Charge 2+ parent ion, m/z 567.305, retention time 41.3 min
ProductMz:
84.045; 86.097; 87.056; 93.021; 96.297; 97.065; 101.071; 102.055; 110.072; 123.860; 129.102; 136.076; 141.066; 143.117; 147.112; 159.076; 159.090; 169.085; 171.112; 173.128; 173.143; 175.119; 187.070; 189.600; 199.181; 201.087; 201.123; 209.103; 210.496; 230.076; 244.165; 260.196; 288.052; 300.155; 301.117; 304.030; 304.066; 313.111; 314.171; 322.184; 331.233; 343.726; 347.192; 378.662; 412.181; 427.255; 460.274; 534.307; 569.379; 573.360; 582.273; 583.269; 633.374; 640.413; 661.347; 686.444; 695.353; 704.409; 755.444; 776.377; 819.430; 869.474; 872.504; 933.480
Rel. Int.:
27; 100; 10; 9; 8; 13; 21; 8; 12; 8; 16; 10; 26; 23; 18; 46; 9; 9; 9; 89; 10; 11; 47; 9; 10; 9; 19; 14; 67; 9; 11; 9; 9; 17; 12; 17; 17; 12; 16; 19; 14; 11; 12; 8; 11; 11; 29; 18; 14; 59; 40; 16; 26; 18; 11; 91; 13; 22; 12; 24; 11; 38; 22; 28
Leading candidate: SLNDAVM(+15.99)IVR - 0.99
Bonds covered: 6 of 9
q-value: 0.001
Protein's organism: Toxoplasma gondii
Observed mass: 1132.595 Da
Matched peaks:
* 175.12 = y1
* 534.31 = y4
* 633.37 = y5
* 704.41 = y6
* 819.43 = y7
* 933.48 = y8
* 201.12 = b2
* 569.38 = y5-CH4SO
* 640.41 = y6-CH4SO
* 755.44 = y7-CH4SO
* 412.18 = b4-H2O
* 583.27 = b6-NH3
* 173.13 = a2
* 86.10 = Imm-L/I
* 87.06 = Imm-N

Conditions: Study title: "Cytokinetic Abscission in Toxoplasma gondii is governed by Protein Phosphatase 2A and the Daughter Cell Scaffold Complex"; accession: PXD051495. The analysed material came from Toxoplasma gondii. The protease here was trypsin. The spectra were recorded on Q Exactive HF.